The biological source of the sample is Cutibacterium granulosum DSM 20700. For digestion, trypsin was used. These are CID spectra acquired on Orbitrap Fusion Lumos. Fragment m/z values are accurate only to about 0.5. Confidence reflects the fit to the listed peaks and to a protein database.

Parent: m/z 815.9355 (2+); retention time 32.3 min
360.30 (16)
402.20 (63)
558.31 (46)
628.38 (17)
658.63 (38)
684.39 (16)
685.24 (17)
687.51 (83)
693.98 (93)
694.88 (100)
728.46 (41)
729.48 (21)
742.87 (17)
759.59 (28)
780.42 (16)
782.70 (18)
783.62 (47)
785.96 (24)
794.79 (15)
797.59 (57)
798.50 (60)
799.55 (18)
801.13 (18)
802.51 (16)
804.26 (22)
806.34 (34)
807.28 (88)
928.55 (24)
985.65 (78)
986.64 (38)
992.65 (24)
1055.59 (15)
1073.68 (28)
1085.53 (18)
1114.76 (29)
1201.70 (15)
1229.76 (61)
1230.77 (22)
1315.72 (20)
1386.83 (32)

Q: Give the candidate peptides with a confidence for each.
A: LMAGGSEGLSGLRPSAK
Match probability: 0.99

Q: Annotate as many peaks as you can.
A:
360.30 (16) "n/a"
402.20 (63) "y4"
558.31 (46) "y5"
628.38 (17) "b7-H2O"
658.63 (38) "y14(2+)"
684.39 (16) "n/a"
685.24 (17) "b8-H2O or y15-H2O(2+)"
687.51 (83) "n/a"
693.98 (93) "y15(2+)"
694.88 (100) "n/a"
728.46 (41) "y7"
729.48 (21) "y7 M+1"
742.87 (17) "b16(2+)"
759.59 (28) "y16(2+)"
780.42 (16) "n/a"
782.70 (18) "n/a"
783.62 (47) "n/a"
785.96 (24) "n/a"
794.79 (15) "n/a"
797.59 (57) "n/a"
798.50 (60) "b9-H2O or y8-NH3"
799.55 (18) "n/a"
801.13 (18) "n/a"
802.51 (16) "n/a"
804.26 (22) "n/a"
806.34 (34) "n/a"
807.28 (88) "precursor-H2O(2+)"
928.55 (24) "y9"
985.65 (78) "y10"
986.64 (38) "y10 M+1"
992.65 (24) "n/a"
1055.59 (15) "b12-H2O"
1073.68 (28) "b12"
1085.53 (18) "n/a"
1114.76 (29) "y11"
1201.70 (15) "y12"
1229.76 (61) "b13"
1230.77 (22) "b13 M+1"
1315.72 (20) "y14"
1386.83 (32) "y15"